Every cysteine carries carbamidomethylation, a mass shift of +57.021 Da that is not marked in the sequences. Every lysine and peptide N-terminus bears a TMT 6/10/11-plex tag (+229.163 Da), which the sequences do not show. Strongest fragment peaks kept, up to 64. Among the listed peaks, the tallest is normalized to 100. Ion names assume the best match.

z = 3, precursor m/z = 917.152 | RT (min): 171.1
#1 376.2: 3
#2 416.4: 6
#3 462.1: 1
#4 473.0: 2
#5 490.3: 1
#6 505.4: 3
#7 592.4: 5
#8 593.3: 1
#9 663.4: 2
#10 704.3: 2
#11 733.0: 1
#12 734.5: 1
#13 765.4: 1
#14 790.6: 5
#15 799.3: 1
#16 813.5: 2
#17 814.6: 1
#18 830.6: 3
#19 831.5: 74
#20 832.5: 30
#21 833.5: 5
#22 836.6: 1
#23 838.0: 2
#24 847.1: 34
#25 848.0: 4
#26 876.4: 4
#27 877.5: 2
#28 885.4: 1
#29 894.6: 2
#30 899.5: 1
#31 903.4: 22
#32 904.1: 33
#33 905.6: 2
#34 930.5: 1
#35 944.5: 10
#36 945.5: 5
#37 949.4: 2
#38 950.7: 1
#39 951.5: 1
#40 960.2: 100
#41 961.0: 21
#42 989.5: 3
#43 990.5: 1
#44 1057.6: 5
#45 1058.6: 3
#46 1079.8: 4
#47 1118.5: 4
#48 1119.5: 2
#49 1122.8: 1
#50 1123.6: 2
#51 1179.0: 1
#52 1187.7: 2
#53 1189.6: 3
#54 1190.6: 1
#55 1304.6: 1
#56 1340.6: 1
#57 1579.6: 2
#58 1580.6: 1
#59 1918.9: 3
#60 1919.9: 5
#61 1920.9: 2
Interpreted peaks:
- y1+ +K, 376.2
- y2+ +E, 505.4
- y3+ +S, 592.4
- y4+ +A, 663.4
- y6+ +PA, 831.5
- y6++, 416.4
- y7+ +I, 944.5
- y8+ +L, 1057.6
- b6+, 876.4
- b7+ +L, 989.5
- b8+ +E, 1118.5
- b9+ +A, 1189.6
- b10+ +D, 1304.6
- b12+ +CD, 1579.6
- b12++, 790.6
- b13++ +I, 847.1
- b14++ +L, 903.4
- b15+ +I, 1918.9
- b15++, 960.2
- b18++ +PAA, 1079.8
- y6-H2O+, 813.5
- y3+ M+1, 593.3
- y6-H2O+ M+1, 814.6
- y6+ M+1, 832.5
- b6+ M+1, 877.5
- y7+ M+1, 945.5
- b7+ M+1, 990.5
- y8+ M+1, 1058.6
- b8+ M+1, 1119.5
- b9+ M+1, 1190.6
- b12+ M+1, 1580.6
Possible peptides: {"PYEGSILEADCDILIPAASEK": "99%"}
Elemental formula: C116[13C]8H199N25[15N]2O40S
Monoisotopic mass: 2748.4297 Da
Explained intensity: 76%
Backbone bonds with an ion: 13 of 20
Source protein: Glutamate dehydrogenase 1, mitochondrial (GLUD1, P00367)
Residues whose order the peaks leave open: P1-I6, C11-D12, P16-A17

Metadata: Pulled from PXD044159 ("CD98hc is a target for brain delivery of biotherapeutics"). Origin (species): Homo sapiens. Protease for the digest: trypsin. Acquisition: CID on Orbitrap Fusion. MS2 resolution: low (0.5 m/z tolerance).